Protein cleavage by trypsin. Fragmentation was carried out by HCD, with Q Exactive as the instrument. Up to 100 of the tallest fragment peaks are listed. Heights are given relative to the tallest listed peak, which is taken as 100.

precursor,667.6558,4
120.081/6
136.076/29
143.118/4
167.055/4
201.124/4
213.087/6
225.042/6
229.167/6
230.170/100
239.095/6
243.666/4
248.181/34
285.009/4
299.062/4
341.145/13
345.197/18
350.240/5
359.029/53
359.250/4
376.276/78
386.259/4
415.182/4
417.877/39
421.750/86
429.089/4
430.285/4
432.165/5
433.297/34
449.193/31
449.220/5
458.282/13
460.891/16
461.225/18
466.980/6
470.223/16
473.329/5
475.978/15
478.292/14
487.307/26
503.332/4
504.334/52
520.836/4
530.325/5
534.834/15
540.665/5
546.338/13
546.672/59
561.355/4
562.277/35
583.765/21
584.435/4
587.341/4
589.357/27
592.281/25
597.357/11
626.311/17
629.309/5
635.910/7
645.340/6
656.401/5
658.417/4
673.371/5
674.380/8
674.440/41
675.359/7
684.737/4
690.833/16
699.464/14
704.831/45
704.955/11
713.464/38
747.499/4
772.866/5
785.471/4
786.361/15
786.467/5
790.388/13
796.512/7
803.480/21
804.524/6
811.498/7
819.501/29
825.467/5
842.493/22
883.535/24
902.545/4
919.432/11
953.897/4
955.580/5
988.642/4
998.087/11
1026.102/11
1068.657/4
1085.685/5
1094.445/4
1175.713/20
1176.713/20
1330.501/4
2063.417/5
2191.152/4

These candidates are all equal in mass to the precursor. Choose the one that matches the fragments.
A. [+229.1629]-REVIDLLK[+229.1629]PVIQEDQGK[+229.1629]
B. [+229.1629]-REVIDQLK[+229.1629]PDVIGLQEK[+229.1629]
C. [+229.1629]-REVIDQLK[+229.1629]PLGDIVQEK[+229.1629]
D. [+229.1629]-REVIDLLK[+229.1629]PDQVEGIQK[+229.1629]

D, i.e. [+229.1629]-REVIDLLK[+229.1629]PDQVEGIQK[+229.1629]. b and y ions that find a matching peak: 11 for A, 4 for B, 3 for C and 18 for D.

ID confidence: firm, 99%
Assigned peaks: 376.276 -> y1 | 504.334 -> y2 | 674.440 -> y4 | 803.480 -> y5 | 902.545 -> y6 | 842.493 -> b5 | 421.750 -> b5 2+ | 955.580 -> b6 | 478.292 -> b6 2+ | 1068.657 -> b7 | 534.834 -> b7 2+ | 713.464 -> b8 2+ | 475.978 -> b8 3+ | 819.501 -> b10 2+ | 546.672 -> b10 3+ | 883.535 -> b11 2+ | 589.357 -> b11 3+ | 1026.102 -> b14 2+ | 359.250 -> y1-NH3 | 487.307 -> y2-NH3 | 785.471 -> y5-H2O | 597.357 -> b3-NH3 | 825.467 -> b5-NH3 | 704.955 -> b8-NH3 2+ | 341.145 -> internal-PDQ | 584.435 -> internal-LLK[+229.1629] | 699.464 -> internal-DLLK[+229.1629] | 230.170 -> intact tag